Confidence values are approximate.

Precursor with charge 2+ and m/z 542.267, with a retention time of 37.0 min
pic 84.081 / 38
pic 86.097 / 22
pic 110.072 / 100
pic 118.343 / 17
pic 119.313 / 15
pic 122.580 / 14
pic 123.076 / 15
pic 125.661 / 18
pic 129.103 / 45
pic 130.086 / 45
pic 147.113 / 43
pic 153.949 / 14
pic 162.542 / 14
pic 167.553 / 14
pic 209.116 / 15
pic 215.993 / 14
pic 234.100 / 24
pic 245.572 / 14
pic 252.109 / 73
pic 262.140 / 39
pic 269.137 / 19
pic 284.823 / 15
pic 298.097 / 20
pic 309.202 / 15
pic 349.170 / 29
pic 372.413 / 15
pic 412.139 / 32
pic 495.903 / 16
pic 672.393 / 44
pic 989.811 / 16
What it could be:
1. GGHC[Carbamidomethyl]PLLSDK, very strong, 99%
Modified residues: carbamidomethylation on C4
Elemental formula: C45H74N14O15S
Monoisotopic mass: 1082.5179 Da
Intensity explained: 68%
Cleavages seen: 5 of 9
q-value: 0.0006
From protein: Uncharacterized protein (CHLRE_14g614950v5, A0A2K3CXL0)
Organism: Chlamydomonas reinhardtii
Observed mass: 1082.519 Da
Residues the ladder does not order: G1-H3, P5-L7
Fragment matches: 110.07 (Imm-H); 252.11 (b3); 130.09 (y1-NH3); 129.10 (y1-H2O); 672.39 (y6); 147.11 (y1); 262.14 (y2); 84.08 (Imm-K-NH3); 412.14 (b4); 349.17 (y3); 234.10 (b3-H2O); 86.10 (Imm-L/I); 298.10 (int. HC[Carbamidomethyl])

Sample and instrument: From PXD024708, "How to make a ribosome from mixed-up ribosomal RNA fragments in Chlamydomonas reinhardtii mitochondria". Biological source: Chlamydomonas reinhardtii. Cleavage enzyme: trypsin. The spectra were recorded on Q Exactive.